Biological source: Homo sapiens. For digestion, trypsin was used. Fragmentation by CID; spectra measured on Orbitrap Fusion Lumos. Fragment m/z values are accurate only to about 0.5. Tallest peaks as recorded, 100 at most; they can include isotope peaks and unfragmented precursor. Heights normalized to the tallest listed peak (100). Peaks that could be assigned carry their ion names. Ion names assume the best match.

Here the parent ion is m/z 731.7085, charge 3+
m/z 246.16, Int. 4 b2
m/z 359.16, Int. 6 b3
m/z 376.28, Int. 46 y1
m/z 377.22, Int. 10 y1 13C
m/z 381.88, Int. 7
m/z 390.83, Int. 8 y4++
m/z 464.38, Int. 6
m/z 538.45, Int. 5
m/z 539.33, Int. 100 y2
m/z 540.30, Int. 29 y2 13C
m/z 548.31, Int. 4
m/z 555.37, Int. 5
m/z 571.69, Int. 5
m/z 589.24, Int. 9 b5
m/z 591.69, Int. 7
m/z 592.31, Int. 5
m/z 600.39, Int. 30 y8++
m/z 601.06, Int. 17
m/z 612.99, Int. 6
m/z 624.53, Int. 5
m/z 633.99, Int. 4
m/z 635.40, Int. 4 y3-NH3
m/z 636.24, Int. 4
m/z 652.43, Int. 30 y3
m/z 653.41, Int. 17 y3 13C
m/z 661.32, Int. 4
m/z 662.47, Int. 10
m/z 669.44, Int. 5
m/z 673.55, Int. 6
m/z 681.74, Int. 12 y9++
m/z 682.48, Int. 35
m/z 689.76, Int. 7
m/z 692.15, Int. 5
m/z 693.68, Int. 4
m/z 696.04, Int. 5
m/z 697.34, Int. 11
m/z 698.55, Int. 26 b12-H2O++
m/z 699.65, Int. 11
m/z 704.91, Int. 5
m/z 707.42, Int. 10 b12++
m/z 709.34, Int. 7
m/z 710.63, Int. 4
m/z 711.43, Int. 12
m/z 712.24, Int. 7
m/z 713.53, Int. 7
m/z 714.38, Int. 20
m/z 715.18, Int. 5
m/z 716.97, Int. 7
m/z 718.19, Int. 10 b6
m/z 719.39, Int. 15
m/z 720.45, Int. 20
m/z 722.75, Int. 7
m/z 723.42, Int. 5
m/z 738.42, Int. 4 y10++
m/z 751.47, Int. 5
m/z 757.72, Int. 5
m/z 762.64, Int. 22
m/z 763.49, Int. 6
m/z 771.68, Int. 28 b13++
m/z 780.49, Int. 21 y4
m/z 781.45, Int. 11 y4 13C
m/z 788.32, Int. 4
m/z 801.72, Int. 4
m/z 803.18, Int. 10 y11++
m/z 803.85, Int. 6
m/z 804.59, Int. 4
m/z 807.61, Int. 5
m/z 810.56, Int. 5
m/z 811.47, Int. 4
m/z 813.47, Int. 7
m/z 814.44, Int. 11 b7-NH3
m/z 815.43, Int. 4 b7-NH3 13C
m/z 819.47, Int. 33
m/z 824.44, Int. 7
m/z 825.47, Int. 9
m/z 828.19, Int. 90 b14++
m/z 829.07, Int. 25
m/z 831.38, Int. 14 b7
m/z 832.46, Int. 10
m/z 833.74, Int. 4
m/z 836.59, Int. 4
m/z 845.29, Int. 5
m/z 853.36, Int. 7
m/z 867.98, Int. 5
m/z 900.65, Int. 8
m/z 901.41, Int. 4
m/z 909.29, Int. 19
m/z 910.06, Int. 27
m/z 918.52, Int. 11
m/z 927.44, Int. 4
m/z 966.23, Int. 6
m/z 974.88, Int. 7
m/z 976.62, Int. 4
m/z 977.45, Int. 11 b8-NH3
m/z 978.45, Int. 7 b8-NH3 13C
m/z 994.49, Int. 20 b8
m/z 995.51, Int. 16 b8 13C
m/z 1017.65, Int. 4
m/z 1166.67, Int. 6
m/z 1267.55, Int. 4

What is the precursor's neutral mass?
Subtract 1.00728 from the m/z and multiply the result by 3: 2192.104 Da.

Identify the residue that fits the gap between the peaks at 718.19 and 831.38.
The separation is 113.19, consistent with leucine or isoleucine (L/I) at residue mass 113.08.

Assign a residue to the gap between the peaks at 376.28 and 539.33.
The spacing comes out at 163.05. That corresponds to tyrosine (Y), residue mass 163.06.

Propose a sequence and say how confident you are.
NMLTEELYGNTFQLYK(tmt)
Certainty: 0.99

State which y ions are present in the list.
y1, y2, y3, y4, y8, y9, y10 and y11.

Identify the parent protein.
Pumilio homolog 3 (PUM3, Q15397), residues 269 to 284.

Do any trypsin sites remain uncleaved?
No missed sites.

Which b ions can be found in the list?
b2, b3, b5, b6, b7, b8, b12, b13 and b14.